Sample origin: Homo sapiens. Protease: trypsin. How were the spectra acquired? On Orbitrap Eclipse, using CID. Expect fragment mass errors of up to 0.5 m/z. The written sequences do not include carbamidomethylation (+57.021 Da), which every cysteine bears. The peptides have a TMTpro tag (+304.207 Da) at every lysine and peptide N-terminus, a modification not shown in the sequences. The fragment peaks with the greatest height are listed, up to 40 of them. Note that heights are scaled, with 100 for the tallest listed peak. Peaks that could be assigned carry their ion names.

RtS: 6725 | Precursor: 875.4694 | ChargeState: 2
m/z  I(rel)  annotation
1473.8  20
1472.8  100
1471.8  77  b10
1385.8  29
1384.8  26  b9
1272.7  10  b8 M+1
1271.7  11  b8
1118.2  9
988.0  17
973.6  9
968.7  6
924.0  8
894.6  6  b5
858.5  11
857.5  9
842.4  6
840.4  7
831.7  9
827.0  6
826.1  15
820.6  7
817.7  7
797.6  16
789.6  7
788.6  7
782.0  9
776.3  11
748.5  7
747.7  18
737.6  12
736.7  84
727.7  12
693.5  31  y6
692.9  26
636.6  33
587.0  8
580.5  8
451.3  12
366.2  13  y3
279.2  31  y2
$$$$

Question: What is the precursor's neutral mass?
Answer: By the relation M = (m/z − 1.00728) × 2, M is 1748.924 Da.

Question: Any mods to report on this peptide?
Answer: No, none.

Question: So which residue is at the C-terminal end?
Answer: Residue: tyrosine (Y).

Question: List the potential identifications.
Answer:
1. TVELFYDVLSPY	0.99

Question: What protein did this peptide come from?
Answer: Glutathione S-transferase kappa 1 (GSTK1, Q9Y2Q3), residues 7 to 18.

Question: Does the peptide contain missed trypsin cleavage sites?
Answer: No missed sites.

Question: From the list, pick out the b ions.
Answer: b5, b8, b9 and b10.